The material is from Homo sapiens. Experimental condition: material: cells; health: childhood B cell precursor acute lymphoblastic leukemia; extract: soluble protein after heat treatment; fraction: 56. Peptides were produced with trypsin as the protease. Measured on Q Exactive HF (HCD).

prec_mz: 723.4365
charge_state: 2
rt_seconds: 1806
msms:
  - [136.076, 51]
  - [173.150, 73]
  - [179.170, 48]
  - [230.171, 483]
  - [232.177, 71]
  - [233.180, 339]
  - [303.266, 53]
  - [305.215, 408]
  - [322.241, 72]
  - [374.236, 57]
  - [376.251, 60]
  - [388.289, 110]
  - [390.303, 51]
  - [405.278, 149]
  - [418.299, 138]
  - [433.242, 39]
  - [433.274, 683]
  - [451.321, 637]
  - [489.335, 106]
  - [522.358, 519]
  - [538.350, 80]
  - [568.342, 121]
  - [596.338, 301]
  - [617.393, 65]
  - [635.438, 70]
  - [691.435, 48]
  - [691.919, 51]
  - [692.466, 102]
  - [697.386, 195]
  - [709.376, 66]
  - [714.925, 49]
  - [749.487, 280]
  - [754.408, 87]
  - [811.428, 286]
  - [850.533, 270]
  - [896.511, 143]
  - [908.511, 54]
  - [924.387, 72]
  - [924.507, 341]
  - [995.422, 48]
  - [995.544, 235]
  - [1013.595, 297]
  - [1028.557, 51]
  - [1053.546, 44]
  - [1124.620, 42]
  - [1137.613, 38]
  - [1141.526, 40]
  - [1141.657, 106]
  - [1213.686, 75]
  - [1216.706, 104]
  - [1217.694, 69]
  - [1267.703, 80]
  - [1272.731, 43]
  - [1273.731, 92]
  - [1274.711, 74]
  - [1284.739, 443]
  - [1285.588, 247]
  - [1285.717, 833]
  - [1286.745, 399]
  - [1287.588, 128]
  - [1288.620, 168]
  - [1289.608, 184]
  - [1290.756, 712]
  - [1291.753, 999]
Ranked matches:
1) [TMTpro]-QALYQSK[TMTpro] (75%)
2) [TMTpro]-QLYQASK[TMTpro] (10%)
Another sequence also explains some of the peaks.
Fragment matches (first sequence): 433.274 = b(1), 451.321 = y(1), 305.215 = tag ion, 1013.595 = y(6), 995.544 = b(6), 405.278 = a(1), 538.350 = y(2), 617.393 = b(3), 908.511 = b(5), 136.076 = imm(Y), 714.925 = parent-NH3++